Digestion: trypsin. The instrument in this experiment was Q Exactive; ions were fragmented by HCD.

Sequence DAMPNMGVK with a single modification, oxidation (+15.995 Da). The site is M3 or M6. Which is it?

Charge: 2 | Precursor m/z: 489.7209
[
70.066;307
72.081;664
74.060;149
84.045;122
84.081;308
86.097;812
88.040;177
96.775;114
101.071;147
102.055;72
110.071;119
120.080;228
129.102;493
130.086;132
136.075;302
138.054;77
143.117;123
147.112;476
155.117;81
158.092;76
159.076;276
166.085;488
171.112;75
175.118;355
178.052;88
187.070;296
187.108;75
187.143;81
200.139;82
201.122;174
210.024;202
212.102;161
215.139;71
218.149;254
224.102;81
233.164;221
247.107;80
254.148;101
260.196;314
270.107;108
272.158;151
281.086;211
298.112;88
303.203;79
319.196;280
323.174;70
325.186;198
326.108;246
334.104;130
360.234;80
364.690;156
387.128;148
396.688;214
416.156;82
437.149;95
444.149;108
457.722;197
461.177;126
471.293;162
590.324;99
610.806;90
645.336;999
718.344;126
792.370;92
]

Ion evidence (y6²⁺ at 323.174, b3 at 334.104 and y6 at 645.336) fits M3, not M6. M3 is the site: DAM[+15.9949]PNMGVK.

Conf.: highly likely
Peak labels:
- imm P, 70.066
- imm V, 72.081
- imm K-NH3, 84.081
- a1, 88.040
- y1-H2O, 129.102
- y1-NH3, 130.086
- y1, 147.112
- a2, 159.076
- b2, 187.070
- b3-CH4SO, 270.107
- y3, 303.203
- y6²⁺, 323.174
- b3, 334.104
- y7-CH4SO²⁺, 364.690
- y7²⁺, 396.688
- parent-CH4SO²⁺, 457.722
- y6, 645.336
- y7, 792.370